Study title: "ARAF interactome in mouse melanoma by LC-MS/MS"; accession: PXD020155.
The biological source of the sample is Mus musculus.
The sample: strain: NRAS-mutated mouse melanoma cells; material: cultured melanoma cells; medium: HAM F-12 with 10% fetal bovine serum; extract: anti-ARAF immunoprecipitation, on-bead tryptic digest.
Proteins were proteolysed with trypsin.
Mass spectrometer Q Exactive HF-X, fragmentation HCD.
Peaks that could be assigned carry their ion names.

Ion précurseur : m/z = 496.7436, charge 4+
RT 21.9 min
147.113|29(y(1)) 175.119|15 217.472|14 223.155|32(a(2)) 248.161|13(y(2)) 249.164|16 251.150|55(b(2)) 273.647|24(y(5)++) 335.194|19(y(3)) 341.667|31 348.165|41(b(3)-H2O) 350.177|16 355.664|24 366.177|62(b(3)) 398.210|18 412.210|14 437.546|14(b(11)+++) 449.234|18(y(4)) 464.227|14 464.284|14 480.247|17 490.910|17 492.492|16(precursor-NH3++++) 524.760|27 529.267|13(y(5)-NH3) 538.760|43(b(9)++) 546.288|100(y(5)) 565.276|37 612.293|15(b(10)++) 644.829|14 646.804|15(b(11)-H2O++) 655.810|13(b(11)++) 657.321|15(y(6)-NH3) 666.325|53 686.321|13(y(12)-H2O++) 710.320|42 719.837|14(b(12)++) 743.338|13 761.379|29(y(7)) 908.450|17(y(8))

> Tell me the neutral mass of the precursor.
Computed: 1982.945 Da. Method: (m/z − 1.00728) × 4.

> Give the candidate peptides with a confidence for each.
HLDTKENTHFSQPNSTK
Assignment confidence: firm
Runners-up: -

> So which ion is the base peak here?
The ion y(5) accounts for m/z 546.288: the last 5 residues (PNSTK), charge 1+.

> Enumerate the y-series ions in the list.
y1, y2, y3, y4, y5, y7 and y8.